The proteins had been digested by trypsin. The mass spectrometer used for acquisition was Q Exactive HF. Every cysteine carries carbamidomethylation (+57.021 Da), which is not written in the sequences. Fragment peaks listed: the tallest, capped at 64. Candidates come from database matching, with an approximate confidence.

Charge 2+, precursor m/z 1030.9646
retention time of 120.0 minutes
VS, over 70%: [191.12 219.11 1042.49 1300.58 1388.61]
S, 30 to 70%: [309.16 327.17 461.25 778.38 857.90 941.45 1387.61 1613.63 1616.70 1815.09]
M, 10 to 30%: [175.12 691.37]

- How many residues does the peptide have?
  Number of residues: 18.

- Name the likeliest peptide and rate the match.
  - AFEPTQSEETYSMVTANR 99%

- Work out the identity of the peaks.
  175.12 is y1+, 191.12 is a2+, 219.11 is b2+, 309.16 is int. PTQ-H2O, 327.17 is int. PTQ, 461.25 is y4+, 778.38 is y7+, 941.45 is y8+, 1042.49 is y9+, 1300.58 is y11+, 1387.61 is y12+, 1616.70 is y14+